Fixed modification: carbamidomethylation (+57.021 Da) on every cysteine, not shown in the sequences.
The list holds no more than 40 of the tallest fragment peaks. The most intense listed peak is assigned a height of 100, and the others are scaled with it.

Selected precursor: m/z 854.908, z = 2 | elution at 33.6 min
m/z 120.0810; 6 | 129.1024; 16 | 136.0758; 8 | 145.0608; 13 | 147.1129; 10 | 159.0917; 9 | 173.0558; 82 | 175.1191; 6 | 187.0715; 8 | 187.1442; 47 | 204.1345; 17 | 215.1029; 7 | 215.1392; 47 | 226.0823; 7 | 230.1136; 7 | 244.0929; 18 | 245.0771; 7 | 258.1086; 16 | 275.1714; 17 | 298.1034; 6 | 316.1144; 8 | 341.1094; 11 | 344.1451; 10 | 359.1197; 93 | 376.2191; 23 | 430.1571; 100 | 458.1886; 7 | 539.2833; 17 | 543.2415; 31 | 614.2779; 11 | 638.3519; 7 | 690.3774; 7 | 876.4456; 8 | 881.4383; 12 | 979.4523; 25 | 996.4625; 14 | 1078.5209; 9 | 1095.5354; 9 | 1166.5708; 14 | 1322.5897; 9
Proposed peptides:
1) [Carbamyl]-EADAIAVDGGEVYTAGK, 90%
Modifications: carbamylation on the N-terminus
Formula: C72H113N19O29
Bonds covered: 14 of 16
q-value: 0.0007
Neutral mass: 1707.801 Da
Peak assignments:
* 147.1129 = y1+ +K
* 204.1345 = y2+ +G
* 275.1714 = y3+ +A
* 376.2191 = y4+ +T
* 539.2833 = y5+ +Y
* 638.3519 = y6+ +V
* 881.4383 = y9+ +GGE
* 996.4625 = y10+ +D
* 1095.5354 = y11+ +V
* 1166.5708 = y12+ +A
* 173.0558 = b1+ +[Carbamyl]-E
* 244.0929 = b2+ +A
* 359.1197 = b3+ +D
* 430.1571 = b4+ +A
* 543.2415 = b5+ +I
* 614.2779 = b6+ +A
* 129.1024 = y1-H2O+
* 226.0823 = b2-H2O+
* 341.1094 = b3-H2O+
* 145.0608 = a1+
* 187.0715 = int AD
* 215.1029 = int VD
* 230.1136 = int TAG
* 258.1086 = int ADA
* 136.0758 = Y immonium

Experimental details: Digestion of the proteins employed trypsin. MS/MS on Q Exactive, fragmentation by HCD.